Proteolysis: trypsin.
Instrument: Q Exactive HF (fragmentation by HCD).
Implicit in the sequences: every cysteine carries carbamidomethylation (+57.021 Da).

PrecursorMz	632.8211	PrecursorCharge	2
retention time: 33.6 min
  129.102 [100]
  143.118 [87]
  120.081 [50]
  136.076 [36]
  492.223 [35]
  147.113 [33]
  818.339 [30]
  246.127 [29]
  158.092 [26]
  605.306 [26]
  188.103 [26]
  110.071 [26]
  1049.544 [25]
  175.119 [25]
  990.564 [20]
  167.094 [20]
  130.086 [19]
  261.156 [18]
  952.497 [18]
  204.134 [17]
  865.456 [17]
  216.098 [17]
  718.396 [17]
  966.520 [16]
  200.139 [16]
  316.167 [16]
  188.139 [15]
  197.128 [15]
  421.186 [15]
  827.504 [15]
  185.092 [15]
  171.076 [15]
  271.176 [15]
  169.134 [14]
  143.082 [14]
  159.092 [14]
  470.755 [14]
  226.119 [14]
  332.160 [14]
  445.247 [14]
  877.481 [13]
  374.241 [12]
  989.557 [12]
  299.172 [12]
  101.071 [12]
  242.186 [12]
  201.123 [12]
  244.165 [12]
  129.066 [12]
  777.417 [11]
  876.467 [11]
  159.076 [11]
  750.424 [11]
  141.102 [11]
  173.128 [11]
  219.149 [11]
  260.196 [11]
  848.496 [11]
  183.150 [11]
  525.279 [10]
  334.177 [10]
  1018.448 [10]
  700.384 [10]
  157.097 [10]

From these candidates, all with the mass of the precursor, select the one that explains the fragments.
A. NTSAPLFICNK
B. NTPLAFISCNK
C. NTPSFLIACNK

C; NTPSFLIACNK. b and y ions that find a matching peak: 6 for A, 7 for B and 11 for C.

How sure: 99%
Annotated peaks:
129.102  y1-H2O
120.081  imm F
492.223  y4
147.113  y1
605.306  y5
188.103  a2
1049.544  y9
130.086  y1-NH3
261.156  y2
952.497  y8
865.456  y7
216.098  b2
718.396  y6
421.186  y3
332.160  int PSF
445.247  int PSFL
374.241  int FLI
525.279  y9++